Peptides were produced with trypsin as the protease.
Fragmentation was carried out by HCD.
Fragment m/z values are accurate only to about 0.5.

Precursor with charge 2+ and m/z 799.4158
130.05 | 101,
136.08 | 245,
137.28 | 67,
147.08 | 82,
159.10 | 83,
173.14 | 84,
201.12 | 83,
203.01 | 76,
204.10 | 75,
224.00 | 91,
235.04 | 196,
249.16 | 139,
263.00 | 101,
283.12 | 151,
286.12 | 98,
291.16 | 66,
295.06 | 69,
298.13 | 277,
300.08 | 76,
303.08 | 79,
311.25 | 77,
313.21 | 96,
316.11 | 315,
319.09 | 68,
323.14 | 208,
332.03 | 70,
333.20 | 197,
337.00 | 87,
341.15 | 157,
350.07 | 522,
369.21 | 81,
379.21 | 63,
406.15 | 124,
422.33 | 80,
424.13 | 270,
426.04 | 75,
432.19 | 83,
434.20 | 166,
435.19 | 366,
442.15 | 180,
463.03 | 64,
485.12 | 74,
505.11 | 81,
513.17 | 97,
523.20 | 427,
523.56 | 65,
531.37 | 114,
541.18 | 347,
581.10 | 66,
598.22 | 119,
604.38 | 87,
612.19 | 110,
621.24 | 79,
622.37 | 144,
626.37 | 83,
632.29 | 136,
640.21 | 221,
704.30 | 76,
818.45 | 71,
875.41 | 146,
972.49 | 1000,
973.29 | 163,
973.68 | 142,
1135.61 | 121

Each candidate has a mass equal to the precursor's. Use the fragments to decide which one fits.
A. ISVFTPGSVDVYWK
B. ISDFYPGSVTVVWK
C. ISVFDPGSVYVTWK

B fits best. Matching b and y ions: 4 for A, 13 for B and 6 for C.

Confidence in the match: near certain
What each peak is: 147.08: y1 | 333.20: y2 | 432.19: y3 | 531.37: y4 | 632.29: y5 | 818.45: y7 | 875.41: y8 | 972.49: y9 | 1135.61: y10 | 201.12: b2 | 316.11: b3 | 463.03: b4 | 626.37: b5 | 130.05: y1-17 | 298.13: b3-18 | 173.14: a2 | 435.19: a4 | 598.22: a5 | 136.08: imm(Y) | 159.10: imm(W) | 973.29: y9 iso1